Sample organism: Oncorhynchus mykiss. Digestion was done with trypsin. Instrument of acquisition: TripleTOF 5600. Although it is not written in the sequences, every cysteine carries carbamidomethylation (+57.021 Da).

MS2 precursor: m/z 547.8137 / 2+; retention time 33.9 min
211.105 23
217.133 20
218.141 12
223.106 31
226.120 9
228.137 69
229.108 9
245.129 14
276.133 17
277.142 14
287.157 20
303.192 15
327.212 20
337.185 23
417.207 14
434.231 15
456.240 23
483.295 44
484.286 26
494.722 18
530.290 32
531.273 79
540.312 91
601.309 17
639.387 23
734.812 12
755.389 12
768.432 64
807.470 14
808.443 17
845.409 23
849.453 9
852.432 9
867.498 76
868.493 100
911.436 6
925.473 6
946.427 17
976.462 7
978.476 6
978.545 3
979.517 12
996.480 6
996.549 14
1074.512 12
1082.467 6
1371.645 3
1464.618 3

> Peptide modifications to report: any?
No.

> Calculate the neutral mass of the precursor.
A neutral mass of 1093.613 Da follows from (m/z − 1.00728) × 2.

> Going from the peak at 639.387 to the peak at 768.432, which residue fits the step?
The difference is 129.045, which corresponds to glutamate (E), residue mass 129.043.

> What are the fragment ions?
211.11 = b2-NH3; 228.14 = b2; 456.24 = b4; 483.30 = y5; 540.31 = y6; 639.39 = y7; 768.43 = y8; 867.50 = y9; 978.55 = y10-NH3

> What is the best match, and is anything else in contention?
1) VQVEVGPPAAK (prob. 99%)

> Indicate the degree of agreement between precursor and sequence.
Since the calculated m/z is 547.8139, the error works out to -0.3 ppm.

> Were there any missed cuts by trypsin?
None present.